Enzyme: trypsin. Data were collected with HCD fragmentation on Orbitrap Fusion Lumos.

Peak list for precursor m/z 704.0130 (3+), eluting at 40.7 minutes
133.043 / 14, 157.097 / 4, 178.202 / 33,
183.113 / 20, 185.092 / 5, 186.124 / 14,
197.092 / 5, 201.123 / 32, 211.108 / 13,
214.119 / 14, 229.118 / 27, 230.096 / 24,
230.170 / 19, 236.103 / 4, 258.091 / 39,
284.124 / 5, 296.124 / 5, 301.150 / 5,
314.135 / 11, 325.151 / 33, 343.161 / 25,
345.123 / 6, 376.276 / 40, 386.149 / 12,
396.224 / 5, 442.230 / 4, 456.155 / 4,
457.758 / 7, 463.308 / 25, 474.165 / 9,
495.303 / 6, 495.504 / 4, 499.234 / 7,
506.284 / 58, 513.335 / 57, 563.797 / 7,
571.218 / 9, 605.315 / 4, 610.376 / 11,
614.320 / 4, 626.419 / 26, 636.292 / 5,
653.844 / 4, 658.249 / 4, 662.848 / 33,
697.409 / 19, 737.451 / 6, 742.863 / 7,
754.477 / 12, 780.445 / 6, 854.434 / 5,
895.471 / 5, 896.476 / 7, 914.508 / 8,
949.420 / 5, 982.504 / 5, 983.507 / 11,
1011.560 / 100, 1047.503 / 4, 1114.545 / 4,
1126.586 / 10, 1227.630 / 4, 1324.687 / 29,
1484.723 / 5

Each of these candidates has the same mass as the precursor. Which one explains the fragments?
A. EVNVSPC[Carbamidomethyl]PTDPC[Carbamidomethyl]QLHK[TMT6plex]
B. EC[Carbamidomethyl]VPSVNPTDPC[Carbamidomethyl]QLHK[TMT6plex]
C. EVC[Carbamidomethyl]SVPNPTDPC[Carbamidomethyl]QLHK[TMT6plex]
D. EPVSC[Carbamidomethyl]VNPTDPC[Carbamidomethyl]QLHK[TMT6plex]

Answer: A

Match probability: 0.99
Peak assignments: 1011.560 [y6], 506.284 [y6 2+], 513.335 [y2], 376.276 [y1], 258.091 [internal PC[Carbamidomethyl]], 325.151 [b3-H2O], 662.848 [y9 2+], 201.123 [a2], 1324.687 [y9], 229.118 [b2], 626.419 [y3], 343.161 [b3], 230.096 [internal PC[Carbamidomethyl]-CO], 230.170 [cleaved tag], 186.124 [internal VN-CO], 214.119 [internal VN], 133.043 [immonium C(cam)], 211.108 [b2-H2O], 754.477 [y4], 386.149 [internal PC[Carbamidomethyl]Q], 314.135 [internal PTD], 1126.586 [y7], 571.218 [internal PC[Carbamidomethyl]PTD], 474.165 [internal C[Carbamidomethyl]PTD], 914.508 [y5], 499.234 [internal PC[Carbamidomethyl]QL], 742.863 [y10 2+], 563.797 [y7 2+], 457.758 [y5 2+], 345.123 [internal SPC[Carbamidomethyl]], 737.451 [y4-NH3], 636.292 [internal PC[Carbamidomethyl]QLH], 1484.723 [y10], 301.150 [internal NVS], 296.124 [internal PTD-H2O], 185.092 [internal SP], 1227.630 [y8], 157.097 [internal SP-CO], 614.320 [y8 2+], 653.844 [y9-H2O 2+], 605.315 [y8-H2O 2+], 442.230 [b4]